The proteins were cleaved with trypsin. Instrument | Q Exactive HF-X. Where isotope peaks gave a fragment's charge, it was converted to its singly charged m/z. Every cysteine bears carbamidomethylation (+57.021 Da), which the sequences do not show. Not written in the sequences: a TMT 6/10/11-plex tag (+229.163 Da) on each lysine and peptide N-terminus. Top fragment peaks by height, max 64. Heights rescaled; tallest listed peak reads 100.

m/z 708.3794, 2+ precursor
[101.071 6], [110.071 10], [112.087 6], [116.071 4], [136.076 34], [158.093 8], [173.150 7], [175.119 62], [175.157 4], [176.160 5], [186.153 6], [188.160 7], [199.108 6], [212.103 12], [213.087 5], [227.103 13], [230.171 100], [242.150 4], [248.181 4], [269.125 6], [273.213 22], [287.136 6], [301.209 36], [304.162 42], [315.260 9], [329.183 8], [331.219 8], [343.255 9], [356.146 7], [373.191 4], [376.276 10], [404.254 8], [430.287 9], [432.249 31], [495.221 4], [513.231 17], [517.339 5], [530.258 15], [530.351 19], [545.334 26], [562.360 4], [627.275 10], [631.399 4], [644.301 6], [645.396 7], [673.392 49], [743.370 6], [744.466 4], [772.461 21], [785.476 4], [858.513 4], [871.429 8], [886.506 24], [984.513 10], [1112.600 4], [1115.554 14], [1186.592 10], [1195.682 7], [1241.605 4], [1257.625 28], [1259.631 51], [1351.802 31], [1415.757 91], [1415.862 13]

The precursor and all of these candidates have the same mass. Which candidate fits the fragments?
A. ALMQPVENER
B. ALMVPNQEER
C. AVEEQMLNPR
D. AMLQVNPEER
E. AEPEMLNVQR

AMLQVNPEER, listed as D.

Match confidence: 0.99
Interpreted peaks:
230.171: whole tag
1415.757: precursor
175.119: y1
673.392: b4
304.162: y2
301.209: b1
432.249: b2
545.334: b3
886.506: b6
273.213: a1
772.461: b5
513.231: y4-17
530.258: y4
1115.554: y9
227.103: internal PE
212.103: internal NP
984.513: y8
627.275: y5-17
158.093: y1-17
871.429: y7
404.254: a2
645.396: a4
356.146: internal PEE
112.087: imm R-17
743.370: y6
101.071: imm Q
199.108: internal PE-28
644.301: y5
287.136: y2-17
517.339: a3
858.513: a6
744.466: a5
373.191: internal MLQ
242.150: internal LQ
1112.600: b8